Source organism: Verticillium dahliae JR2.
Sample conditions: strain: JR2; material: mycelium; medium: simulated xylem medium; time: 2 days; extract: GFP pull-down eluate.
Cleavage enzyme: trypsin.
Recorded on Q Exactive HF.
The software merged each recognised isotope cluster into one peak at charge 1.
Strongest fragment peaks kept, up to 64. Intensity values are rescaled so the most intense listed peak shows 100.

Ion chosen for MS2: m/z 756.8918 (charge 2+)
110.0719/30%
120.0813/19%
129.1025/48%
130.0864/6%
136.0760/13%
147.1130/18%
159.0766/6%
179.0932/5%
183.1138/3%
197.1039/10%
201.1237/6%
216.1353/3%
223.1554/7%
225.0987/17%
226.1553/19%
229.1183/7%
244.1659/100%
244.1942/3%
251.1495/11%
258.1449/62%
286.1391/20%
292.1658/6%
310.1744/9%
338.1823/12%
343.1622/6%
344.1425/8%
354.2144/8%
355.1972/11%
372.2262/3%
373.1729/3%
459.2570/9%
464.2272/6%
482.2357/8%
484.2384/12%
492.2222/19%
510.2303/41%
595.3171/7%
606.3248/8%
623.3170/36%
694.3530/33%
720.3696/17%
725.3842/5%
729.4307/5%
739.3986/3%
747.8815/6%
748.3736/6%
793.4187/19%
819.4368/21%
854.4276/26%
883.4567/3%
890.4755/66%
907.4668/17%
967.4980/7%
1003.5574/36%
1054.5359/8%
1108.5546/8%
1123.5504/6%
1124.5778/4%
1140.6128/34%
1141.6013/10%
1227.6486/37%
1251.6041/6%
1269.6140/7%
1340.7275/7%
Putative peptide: [+57.0215]-DLSHLAVNFSQPK (favoured); or D[+57.0215]LSHLAVNFSQPK (outside chance)
The peaks do not settle the modification site.
Species: Verticillium dahliae
Ion assignments for the leading candidate: 244.17 -> y2; 890.48 -> y8; 258.14 -> a2; 129.10 -> y1-H2O; 510.23 -> b4; 1227.65 -> y11; 1003.56 -> y9; 623.32 -> b5; 1140.61 -> y10; 694.35 -> b6; 110.07 -> imm H; 819.44 -> y7; 286.14 -> b2; 793.42 -> b7; 120.08 -> imm F; 492.22 -> b4-H2O; 226.16 -> y2-H2O; 147.11 -> y1; 225.10 -> internal SH; 907.47 -> b8; 720.37 -> y6; 338.18 -> internal LSH; 251.15 -> internal HL; 355.20 -> y3-NH3; 197.10 -> internal SH-CO; 459.26 -> y4; 354.21 -> y3-H2O; 606.32 -> y5; 1054.54 -> b9; 482.24 -> a4; 595.32 -> a5; 1340.73 -> y12; 1269.61 -> b11; 223.16 -> internal HL-CO; 130.09 -> y1-NH3; 201.12 -> internal LS; 747.88 -> precursor-H2O 2+; 748.37 -> precursor-NH3 2+; 1251.60 -> b11-H2O; 1123.55 -> b10-H2O; 373.17 -> b3; 372.23 -> y3; 183.11 -> internal LS-H2O